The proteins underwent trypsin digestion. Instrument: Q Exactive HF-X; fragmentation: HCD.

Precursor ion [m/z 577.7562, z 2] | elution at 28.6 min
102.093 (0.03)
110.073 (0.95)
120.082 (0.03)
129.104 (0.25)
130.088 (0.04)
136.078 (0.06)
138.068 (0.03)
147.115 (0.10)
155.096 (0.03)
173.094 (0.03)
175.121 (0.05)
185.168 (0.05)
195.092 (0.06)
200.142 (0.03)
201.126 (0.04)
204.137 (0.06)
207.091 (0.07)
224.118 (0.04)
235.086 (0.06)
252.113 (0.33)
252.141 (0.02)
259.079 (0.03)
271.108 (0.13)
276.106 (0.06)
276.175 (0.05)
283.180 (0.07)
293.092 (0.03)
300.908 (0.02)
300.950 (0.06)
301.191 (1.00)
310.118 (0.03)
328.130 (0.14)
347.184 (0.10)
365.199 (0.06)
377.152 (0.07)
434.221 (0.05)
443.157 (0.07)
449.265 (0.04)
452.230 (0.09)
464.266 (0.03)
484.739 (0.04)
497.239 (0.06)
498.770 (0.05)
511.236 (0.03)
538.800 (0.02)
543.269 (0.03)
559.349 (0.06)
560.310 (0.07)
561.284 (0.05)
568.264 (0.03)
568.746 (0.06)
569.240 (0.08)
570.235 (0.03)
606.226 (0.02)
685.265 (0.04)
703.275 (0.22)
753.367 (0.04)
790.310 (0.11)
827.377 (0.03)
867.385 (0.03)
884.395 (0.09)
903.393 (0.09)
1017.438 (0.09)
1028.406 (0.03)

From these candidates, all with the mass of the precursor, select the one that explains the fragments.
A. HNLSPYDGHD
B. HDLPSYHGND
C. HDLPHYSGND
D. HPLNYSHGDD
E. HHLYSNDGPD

A, HNLSPYDGHD. Number of matched b and y ions: 14 for A, 2 for B, 2 for C, 3 for D and 3 for E.

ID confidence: 0.99
Ion assignments: 271.108 y2+ +HD; 328.130 y3+ +G; 443.157 y4+ +D; 606.226 y5+ +Y; 703.275 y6+ +P; 790.310 y7+ +S; 903.393 y8+ +L; 1017.438 y9+ +N; 252.113 b2+ +HN; 365.199 b3+ +L; 452.230 b4+ +S; 827.377 b7+ +PYD; 884.395 b8+ +G; 511.236 b9++ +H; 310.118 y3-H2O+; 685.265 y6-H2O+; 235.086 b2-NH3+; 347.184 b3-H2O+; 434.221 b4-H2O+; 867.385 b8-NH3+; 224.118 a2+; 568.746 p-H2O++; 569.240 p-NH3++; 195.092 GH internal; 201.126 LS internal; 570.235 PYDGH internal; 110.073 immonium H; 136.078 immonium Y